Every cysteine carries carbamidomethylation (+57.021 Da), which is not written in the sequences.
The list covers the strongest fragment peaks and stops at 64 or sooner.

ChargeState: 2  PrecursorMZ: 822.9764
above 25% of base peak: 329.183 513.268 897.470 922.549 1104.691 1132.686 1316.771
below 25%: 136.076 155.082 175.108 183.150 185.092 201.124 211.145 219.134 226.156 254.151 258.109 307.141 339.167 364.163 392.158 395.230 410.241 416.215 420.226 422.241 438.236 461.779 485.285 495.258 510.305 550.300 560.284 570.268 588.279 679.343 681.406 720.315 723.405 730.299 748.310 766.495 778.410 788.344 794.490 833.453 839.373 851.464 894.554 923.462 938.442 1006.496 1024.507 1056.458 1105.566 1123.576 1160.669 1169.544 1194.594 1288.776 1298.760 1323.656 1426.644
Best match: SRLQPVLQPLPSPGVG
Match confidence: confident
Other contenders: none close
Modifications: none | Explained intensity: 72% | From protein: Collagen alpha-3(VI) chain (COL6A3, P12111) | Protein positions: 1214-1229 | Taxon: Homo sapiens | Stretches of unproven order: S1-Q4, P5-V6, P13-G14, V15-G16
Ion assignments:
175.108	y2
329.183	y4
416.215	y5
513.268	y6
723.405	y8
851.464	y9
1160.669	y12
485.285	b4
681.406	b6
794.490	b7
922.549	b8
461.779	b8 2+
510.305	b9 2+
1132.686	b10
1316.771	b12
495.258	y6-H2O
833.453	y9-H2O
1298.760	b12-H2O
766.495	a7
894.554	a8
1104.691	a10
1288.776	a12
155.082	int PG
183.150	int PL-CO
185.092	int PS
211.145	int PL
254.151	int PGV
339.167	int PSPG
395.230	int PLPS
438.236	int PSPGV

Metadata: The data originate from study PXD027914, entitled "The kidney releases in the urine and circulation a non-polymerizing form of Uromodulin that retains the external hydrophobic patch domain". The sample material stems from Homo sapiens. Conditions of this sample: method: Orbitrap Fusion Lumos, chymotrypsin digest, EThcD. Cleavage enzyme: chymotrypsin. Fragmentation technique: HCD.